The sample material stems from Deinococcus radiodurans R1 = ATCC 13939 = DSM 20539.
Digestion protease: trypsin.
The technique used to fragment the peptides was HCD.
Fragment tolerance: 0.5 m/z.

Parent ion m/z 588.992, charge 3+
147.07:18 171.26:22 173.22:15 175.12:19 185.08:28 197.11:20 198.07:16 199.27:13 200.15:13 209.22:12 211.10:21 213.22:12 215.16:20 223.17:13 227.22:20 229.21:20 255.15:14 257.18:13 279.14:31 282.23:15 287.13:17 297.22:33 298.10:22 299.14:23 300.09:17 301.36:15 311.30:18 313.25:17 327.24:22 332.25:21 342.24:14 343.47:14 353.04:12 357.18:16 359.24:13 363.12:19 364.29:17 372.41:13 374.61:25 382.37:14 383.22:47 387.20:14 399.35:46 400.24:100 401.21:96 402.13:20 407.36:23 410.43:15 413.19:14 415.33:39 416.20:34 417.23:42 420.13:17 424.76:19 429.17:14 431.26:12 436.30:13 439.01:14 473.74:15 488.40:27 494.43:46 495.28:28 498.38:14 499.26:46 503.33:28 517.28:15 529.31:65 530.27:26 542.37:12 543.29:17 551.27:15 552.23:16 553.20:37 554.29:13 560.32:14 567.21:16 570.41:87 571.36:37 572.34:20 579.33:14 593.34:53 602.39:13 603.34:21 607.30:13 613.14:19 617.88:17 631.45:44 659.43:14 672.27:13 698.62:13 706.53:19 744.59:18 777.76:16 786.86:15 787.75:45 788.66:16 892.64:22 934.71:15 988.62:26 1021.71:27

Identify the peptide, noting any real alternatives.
{"SHGIVVIADEIQTGLGR": "99%"}

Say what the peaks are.
175.12 (y1), 503.33 (y5), 631.45 (y6), 744.59 (y7), 988.62 (y9), 282.23 (b3), 494.43 (b5), 593.34 (b6), 297.22 (b6++), 706.53 (b7), 892.64 (b9), 1021.71 (b10), 197.11 (a2)

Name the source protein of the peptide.
Ornithine aminotransferase, putative (DR_1415, Q9RUH1), residues 270 to 286.

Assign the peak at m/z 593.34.
The ion b6 gives the peak at m/z 593.34; it corresponds to the first 6 residues (SHGIVV), charge 1+.

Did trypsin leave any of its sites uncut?
Missed cleavages: none.